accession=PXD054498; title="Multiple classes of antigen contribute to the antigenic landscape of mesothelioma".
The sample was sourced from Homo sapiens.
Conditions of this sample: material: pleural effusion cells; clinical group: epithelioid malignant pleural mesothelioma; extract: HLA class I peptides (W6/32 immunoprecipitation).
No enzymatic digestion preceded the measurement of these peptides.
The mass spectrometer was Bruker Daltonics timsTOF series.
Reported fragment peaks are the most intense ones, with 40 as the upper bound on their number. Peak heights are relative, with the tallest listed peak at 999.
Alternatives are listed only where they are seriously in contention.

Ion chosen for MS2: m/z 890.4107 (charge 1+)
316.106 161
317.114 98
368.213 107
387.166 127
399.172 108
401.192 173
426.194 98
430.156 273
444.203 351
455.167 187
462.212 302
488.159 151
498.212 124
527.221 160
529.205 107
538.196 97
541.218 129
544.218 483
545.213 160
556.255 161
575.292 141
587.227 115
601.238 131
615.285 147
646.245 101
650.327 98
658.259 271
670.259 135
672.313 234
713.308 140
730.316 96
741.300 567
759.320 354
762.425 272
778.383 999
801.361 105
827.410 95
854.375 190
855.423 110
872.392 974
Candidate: AEDLDGGTL
Est. probability: 99%
Modifications: none
Elemental formula: C36H59N9O17
Calculated mass: 889.4029 Da
Mass error: +0.6 ppm
Backbone bonds with an ion: 5 of 8
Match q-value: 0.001
Precursor neutral mass: 889.403 Da
Residues whose order the peaks leave open: A1-D3, T8-L9
Annotated peaks:
b3+ 316.106
y5-H2O+ 444.203
y5+ 462.212
b5+ 544.218
b5+ iso1 545.213
y6+ 575.292
b6+ 601.238
b7+ 658.259
y7-H2O+ 672.313
b8-H2O+ 741.300
y8-H2O+ 801.361
parent-H2O+ 872.392